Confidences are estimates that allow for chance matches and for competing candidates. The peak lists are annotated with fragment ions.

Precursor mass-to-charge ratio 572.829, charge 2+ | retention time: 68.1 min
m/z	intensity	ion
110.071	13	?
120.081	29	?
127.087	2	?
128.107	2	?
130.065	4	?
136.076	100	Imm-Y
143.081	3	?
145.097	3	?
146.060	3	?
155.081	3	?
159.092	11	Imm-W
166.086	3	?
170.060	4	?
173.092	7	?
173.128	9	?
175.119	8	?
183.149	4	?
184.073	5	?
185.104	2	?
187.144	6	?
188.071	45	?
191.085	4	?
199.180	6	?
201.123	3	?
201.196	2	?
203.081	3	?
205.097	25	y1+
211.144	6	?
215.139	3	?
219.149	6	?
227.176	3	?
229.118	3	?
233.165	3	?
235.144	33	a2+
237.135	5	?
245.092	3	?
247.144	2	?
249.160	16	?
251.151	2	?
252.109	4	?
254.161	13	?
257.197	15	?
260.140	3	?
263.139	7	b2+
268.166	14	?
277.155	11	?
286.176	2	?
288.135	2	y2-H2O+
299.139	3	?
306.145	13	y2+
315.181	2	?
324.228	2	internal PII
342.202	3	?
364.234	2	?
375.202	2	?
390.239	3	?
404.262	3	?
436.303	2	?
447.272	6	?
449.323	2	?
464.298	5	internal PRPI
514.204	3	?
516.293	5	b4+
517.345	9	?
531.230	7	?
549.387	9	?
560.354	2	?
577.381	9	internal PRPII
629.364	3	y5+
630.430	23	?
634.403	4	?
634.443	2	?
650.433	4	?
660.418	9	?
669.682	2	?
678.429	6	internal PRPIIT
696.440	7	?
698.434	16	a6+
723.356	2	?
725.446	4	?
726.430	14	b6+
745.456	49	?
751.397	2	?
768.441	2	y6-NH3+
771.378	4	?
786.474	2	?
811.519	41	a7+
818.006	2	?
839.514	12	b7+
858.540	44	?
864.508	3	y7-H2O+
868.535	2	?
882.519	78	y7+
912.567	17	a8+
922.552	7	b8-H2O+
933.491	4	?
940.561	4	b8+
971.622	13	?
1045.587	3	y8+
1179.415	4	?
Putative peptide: VYPRPIITW
Probability: 0.99
Lower-ranked matches: none close
Mods: none
Elemental formula: C57H85N13O12
Calculated mass: 1143.6441 Da
Share of listed intensity explained: 44%
Bonds covered: 6 of 8
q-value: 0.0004
Protein's organism: Homo sapiens
Observed mass: 1143.643 Da
Residues whose order the peaks leave open: P3-R4, P5-I6
Another precursor seems to contribute: ATIIDILTKR, 2+, precursor 572.36. Ions: b2+ 173.092, y1+ 175.119, b3+ 286.176, y3+ 404.262, y4+ 517.345, y5+ 630.430, y6+ 745.456, y7+ 858.540, y8+ 971.622

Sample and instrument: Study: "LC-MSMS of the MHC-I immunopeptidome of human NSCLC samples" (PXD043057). Sample source (organism): Homo sapiens. Conditions of this sample: material: lung tumor tissue; clinical group: non-small cell lung carcinoma; extract: MHC class I immunoprecipitation (W6/32), eluted peptides. The peptides were analyzed without enzymatic digestion. Instrument: orbitrap.